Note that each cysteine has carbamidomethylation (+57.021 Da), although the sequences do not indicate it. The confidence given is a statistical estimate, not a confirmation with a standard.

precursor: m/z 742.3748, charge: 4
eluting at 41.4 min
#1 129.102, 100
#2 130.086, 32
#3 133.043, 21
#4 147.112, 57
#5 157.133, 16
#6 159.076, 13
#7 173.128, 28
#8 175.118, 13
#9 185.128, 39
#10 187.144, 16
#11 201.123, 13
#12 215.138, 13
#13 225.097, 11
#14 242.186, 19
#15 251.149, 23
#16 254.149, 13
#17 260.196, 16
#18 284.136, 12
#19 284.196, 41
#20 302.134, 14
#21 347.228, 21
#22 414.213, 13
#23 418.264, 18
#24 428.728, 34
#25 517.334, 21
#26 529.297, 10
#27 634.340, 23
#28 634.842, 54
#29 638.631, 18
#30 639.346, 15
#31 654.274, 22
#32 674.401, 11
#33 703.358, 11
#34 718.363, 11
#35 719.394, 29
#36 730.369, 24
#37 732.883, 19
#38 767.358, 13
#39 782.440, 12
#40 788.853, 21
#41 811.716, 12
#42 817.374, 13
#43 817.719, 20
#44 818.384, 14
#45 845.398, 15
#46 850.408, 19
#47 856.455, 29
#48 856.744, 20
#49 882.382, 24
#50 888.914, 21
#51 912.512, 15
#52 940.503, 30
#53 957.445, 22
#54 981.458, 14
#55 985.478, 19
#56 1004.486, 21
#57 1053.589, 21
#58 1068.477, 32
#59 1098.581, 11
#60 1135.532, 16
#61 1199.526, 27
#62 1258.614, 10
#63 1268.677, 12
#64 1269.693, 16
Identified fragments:
147.11	y1 +K
260.20	y2 +L
347.23	y3 +S
418.26	y4 +A
517.33	y5 +V
719.39	y7 +SD
856.46	y8 +H
428.73	y8^2
985.48	y9 +E
1098.58	y10 +L
1258.61	y11 +C
788.85	y14^2 +CSA
845.40	y15^2 +I
888.91	y16^2 +S
957.45	y17^2 +H
638.63	y17^3
159.08	b2 +AS
529.30	b5 +LKE
730.37	b7 +NS
414.21	b8^2 +P
940.50	b9 +L
1053.59	b10 +L
639.35	b12^2 +HS
817.37	b22^3
850.41	b23^3 +V
129.10	y1-H2O
130.09	y1-NH3
242.19	y2-H2O
201.12	y4-NH3^2
254.15	b3-H2O
912.51	a9
225.10	int HS
251.15	int LH
302.13	int SDV
133.04	imm(C(cam))
Best candidate: ASLKENSPLLHSICSACLEHSDVASLK (0.99)
Modifications: only the fixed ones | Chemical formula: C125H208N36O43S2 | Theoretical neutral mass: 2965.4637 Da | Precursor error: +2.1 ppm | Matched intensity: 57% | Source protein: Catenin alpha-3 (CTNNA3, Q9UI47) | Location: 209-235

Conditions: Organism: Homo sapiens. The protease used was trypsin. Fragmentation | HCD.